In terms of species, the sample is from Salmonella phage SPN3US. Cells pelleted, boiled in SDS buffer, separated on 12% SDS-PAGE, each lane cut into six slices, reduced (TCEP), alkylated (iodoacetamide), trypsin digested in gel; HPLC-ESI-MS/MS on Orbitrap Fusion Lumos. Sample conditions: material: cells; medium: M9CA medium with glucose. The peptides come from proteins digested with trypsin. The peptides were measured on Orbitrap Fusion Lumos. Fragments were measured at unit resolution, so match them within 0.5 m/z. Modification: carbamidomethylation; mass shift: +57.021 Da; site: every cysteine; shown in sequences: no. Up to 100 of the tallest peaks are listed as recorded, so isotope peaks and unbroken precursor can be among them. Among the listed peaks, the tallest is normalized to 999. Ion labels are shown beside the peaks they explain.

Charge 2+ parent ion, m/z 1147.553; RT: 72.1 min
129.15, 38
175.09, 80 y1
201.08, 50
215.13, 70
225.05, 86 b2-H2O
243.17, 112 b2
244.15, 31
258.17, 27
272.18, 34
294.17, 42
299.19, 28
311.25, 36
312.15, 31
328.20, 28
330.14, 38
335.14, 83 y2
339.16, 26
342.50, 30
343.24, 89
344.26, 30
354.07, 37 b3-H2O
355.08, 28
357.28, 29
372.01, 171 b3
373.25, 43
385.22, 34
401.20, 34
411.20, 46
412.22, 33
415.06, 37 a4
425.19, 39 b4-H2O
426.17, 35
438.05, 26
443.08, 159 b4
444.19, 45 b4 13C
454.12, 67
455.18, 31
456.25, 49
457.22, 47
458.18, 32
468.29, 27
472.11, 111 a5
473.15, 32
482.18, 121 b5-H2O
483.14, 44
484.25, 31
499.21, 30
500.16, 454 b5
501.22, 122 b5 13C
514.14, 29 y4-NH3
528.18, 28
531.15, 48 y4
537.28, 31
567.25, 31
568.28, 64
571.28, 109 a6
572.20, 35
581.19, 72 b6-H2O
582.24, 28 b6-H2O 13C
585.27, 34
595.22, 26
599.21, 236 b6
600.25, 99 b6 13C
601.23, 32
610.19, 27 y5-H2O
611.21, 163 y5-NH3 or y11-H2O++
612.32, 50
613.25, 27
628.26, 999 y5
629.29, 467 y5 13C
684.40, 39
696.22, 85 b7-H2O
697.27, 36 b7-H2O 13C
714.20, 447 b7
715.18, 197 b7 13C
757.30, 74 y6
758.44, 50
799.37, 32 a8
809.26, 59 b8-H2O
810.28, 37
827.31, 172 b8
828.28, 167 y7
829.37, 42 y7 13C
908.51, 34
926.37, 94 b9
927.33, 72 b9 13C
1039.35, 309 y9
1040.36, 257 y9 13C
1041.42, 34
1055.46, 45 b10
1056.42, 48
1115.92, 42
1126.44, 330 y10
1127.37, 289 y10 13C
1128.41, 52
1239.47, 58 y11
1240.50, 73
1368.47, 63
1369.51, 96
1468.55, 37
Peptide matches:
* [+42.0106]-AEEAGVDLVEISPNAEPPVCR, likely, 80%